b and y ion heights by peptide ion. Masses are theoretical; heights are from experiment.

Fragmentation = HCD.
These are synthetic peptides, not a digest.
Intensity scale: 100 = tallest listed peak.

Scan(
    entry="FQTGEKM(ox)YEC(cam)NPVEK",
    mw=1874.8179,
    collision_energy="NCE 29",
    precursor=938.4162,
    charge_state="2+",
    peaks=[
    (147.113, 26, "y1"),
    (276.155, 32, "y2"),
    (375.224, 11, "y3"),
    (377.182, 21, "b3"),
    (472.277, 100, "y4"),
    (563.246, 16, "b5"),
    (586.320, 21, "y5"),
    (645.760, 11, "b10++"),
    (657.297, 21, "y10++"),
    (691.341, 11, "b6"),
    (702.782, 26, "b11++"),
    (721.818, 5, "y11++"),
    (746.350, 37, "y6"),
    (750.329, 16, "y12++"),
    (751.308, 11, "b12++"),
    (800.853, 63, "y13++"),
    (838.376, 16, "b7"),
    (864.882, 11, "y14++"),
    (865.363, 11, "b14++"),
    (875.393, 21, "y7"),
    (1001.440, 11, "b8"),
    (1038.456, 37, "y8"),
    (1185.491, 26, "y9"),
    (1290.513, 11, "b10"),
    (1313.586, 16, "y10"),
    (1404.556, 37, "b11"),
    (1442.629, 5, "y11"),
    (1499.651, 11, "y12"),
    (1600.677, 26, "b13")
]
)

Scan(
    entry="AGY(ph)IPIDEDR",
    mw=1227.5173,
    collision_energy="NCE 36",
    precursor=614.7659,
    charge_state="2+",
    peaks=[
    (129.066, 2, "b2"),
    (175.119, 18, "y1"),
    (290.146, 7, "y2"),
    (372.096, 95, "b3"),
    (372.680, 5, "y6++"),
    (419.188, 12, "y3"),
    (485.180, 4, "b4"),
    (534.215, 9, "y4"),
    (647.299, 4, "y5"),
    (744.352, 100, "y6"),
    (857.436, 6, "y7"),
    (1100.466, 1, "y8")
]
)

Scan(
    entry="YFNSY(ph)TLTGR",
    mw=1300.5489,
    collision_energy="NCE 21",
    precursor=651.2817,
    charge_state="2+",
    peaks=[
    (175.119, 3, "y1"),
    (232.140, 14, "y2"),
    (311.139, 45, "b2"),
    (333.188, 14, "y3"),
    (425.182, 19, "b3"),
    (446.272, 6, "y4"),
    (496.216, 36, "y8++"),
    (512.214, 5, "b4"),
    (547.320, 15, "y5"),
    (569.750, 22, "y9++"),
    (755.244, 5, "b5"),
    (790.349, 18, "y6"),
    (856.291, 2, "b6"),
    (877.382, 42, "y7"),
    (969.375, 4, "b7"),
    (991.424, 100, "y8"),
    (1070.423, 4, "b8"),
    (1138.493, 4, "y9")
]
)

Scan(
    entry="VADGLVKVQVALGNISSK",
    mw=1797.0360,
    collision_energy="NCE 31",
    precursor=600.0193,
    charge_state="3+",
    peaks=[
    (147.113, 6, "y1"),
    (171.113, 47, "b2"),
    (234.145, 7, "y2"),
    (286.140, 24, "b3"),
    (321.177, 13, "y3"),
    (343.161, 4, "b4"),
    (434.261, 4, "y4"),
    (455.771, 3, "b9++"),
    (456.245, 7, "b5"),
    (548.304, 4, "y5"),
    (555.314, 3, "b6"),
    (605.325, 43, "y6"),
    (622.372, 20, "y12++"),
    (671.906, 22, "y13++"),
    (683.409, 4, "b7"),
    (718.409, 32, "y7"),
    (728.448, 3, "y14++"),
    (756.959, 29, "y15++"),
    (782.477, 4, "b8"),
    (789.446, 34, "y8"),
    (814.473, 100, "y16++"),
    (849.991, 60, "y17++"),
    (888.515, 17, "y9"),
    (910.536, 13, "b9"),
    (1009.604, 4, "b10"),
    (1016.573, 18, "y10"),
    (1080.641, 5, "b11"),
    (1115.642, 18, "y11"),
    (1243.737, 7, "y12")
]
)

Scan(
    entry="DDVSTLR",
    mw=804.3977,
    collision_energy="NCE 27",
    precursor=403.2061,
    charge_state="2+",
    peaks=[
    (175.119, 6, "y1"),
    (231.061, 26, "b2"),
    (288.203, 2, "y2"),
    (330.130, 3, "b3"),
    (389.251, 15, "y3"),
    (476.283, 100, "y4"),
    (575.351, 41, "y5"),
    (690.378, 2, "y6")
]
)

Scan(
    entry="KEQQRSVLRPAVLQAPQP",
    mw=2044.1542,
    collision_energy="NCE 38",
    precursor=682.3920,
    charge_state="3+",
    peaks=[
    (116.071, 99, "y1"),
    (244.129, 2, "y2"),
    (341.182, 20, "y3"),
    (412.219, 3, "y4"),
    (563.328, 9, "b9++"),
    (611.854, 2, "b10++"),
    (647.373, 6, "b11++"),
    (670.363, 4, "b5"),
    (688.406, 17, "y13++"),
    (696.907, 22, "b12++"),
    (753.449, 70, "b13++"),
    (817.478, 100, "b14++"),
    (823.467, 3, "y8"),
    (830.486, 24, "y15++"),
    (852.997, 60, "b15++"),
    (901.523, 14, "b16++"),
    (965.553, 23, "b17++"),
    (969.548, 3, "b8")
]
)

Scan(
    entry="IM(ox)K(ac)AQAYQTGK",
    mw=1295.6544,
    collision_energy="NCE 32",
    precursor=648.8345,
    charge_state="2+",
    peaks=[
    (147.113, 11, "y1"),
    (204.134, 40, "y2"),
    (261.127, 51, "b2"),
    (305.182, 70, "y3"),
    (398.203, 5, "y7++"),
    (431.232, 66, "b3"),
    (433.241, 39, "y4"),
    (502.269, 22, "b4"),
    (518.775, 12, "y9++"),
    (592.292, 53, "y10++"),
    (596.304, 51, "y5"),
    (630.328, 8, "b5"),
    (667.341, 62, "y6"),
    (701.365, 13, "b6"),
    (795.400, 59, "y7"),
    (864.428, 4, "b7"),
    (866.437, 100, "y8"),
    (1036.542, 99, "y9"),
    (1183.578, 5, "y10")
]
)

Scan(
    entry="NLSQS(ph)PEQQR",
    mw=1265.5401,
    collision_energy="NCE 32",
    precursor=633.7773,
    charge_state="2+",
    peaks=[
    (175.119, 21, "y1"),
    (228.134, 51, "b2"),
    (303.178, 19, "y2"),
    (315.166, 10, "b3"),
    (329.169, 5, "y5++"),
    (431.236, 18, "y3"),
    (476.698, 2, "y7++"),
    (520.214, 6, "y8++"),
    (560.279, 7, "y4"),
    (657.331, 100, "y5"),
    (824.330, 22, "y6"),
    (952.388, 4, "y7"),
    (1039.420, 49, "y8")
]
)